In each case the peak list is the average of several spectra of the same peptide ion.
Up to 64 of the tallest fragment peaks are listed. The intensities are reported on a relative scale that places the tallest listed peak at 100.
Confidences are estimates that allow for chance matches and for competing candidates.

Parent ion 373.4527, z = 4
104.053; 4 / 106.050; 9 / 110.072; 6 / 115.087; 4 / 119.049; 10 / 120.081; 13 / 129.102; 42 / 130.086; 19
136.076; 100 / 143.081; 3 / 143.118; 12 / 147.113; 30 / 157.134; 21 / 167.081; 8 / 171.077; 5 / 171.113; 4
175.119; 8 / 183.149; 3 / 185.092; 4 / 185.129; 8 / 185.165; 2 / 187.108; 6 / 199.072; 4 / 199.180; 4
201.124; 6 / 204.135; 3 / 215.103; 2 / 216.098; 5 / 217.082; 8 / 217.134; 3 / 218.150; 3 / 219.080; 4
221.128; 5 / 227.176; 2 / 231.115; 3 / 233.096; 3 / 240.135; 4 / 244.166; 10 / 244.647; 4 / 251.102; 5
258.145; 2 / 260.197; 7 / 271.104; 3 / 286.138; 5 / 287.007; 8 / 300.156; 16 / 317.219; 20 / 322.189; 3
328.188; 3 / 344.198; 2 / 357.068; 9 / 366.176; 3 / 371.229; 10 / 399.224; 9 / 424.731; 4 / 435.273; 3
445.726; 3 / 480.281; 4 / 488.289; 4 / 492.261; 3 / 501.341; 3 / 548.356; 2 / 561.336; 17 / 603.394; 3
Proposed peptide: KEFSKLDYYGLK
Reliability: confident
Next best: nothing close
Calculated monoisotopic mass: 1489.7817 Da; Share of listed intensity explained: 45%; Backbone bonds with an ion: 6 of 11; Source protein: Catalase-peroxidase (katG, P13029); Protein positions: 64-75; Order not fixed by the main ion series: K1-E2, F3-D7
Annotation: 147.11: y1 | 260.20: y2 | 317.22: y3 | 480.28: y4 | 258.15: b2 | 424.73: b7++ | 129.10: y1-H2O | 130.09: y1-NH3 | 240.14: b2-H2O | 120.08: F immonium | 136.08: Y immonium

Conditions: The sample originates from Escherichia coli. The fragmentation method was HCD.